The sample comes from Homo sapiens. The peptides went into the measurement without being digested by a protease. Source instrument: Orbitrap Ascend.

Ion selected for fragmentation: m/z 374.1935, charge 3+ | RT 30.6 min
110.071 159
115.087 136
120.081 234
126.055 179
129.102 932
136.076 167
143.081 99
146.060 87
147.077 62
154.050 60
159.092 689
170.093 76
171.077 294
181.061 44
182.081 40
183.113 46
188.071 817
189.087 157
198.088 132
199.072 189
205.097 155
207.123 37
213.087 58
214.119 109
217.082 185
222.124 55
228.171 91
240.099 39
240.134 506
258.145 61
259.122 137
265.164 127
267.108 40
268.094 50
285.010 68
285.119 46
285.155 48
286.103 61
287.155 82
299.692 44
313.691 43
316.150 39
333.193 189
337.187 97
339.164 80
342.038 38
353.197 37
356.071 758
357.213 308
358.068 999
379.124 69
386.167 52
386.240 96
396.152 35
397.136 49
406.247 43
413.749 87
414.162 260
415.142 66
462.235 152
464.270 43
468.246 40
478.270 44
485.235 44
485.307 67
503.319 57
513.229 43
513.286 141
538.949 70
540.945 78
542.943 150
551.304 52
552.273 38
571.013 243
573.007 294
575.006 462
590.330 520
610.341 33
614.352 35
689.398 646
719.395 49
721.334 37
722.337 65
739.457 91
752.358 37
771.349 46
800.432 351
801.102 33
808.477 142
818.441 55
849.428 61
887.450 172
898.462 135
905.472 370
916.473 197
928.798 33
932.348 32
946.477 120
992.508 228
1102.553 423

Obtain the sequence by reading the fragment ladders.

Charge 3+ and m/z 374.1935 put the neutral mass of the precursor at 1119.559 Da.

The y series goes from the C-terminus, and its starting value is water plus a proton (19.018):
y1 205.097: +186.079 = W
y2 333.193: +128.096 = K
y3 462.235: +129.042 = E
y4 590.330: +128.095 = K
y5 689.398: +99.068 = V
y6 818.441: +129.043 = E
y7 905.472: +87.031 = S
y8 992.508: +87.036 = S
Whole peptide (MH+) minus the last y ion: 128.06 = Q

Match = QSSEVKEKW, mass (calc.) = 1119.556 Da.

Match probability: 99%
Marked peaks: 205.097 y1; 333.193 y2; 462.235 y3; 590.330 y4; 689.398 y5; 818.441 y6; 905.472 y7; 992.508 y8; 916.473 b8; 287.155 y4-17^2+; 800.432 y6-18; 198.088 b2-18; 199.072 b2-17; 285.119 b3-18; 286.103 b3-17; 414.162 b4-18; 415.142 b4-17; 513.229 b5-18; 771.349 b7-17; 898.462 b8-18; 316.150 int(SEV); 357.213 int(EVK); 386.240 int(KEK); 485.307 int(VKEK); 159.092 immonium W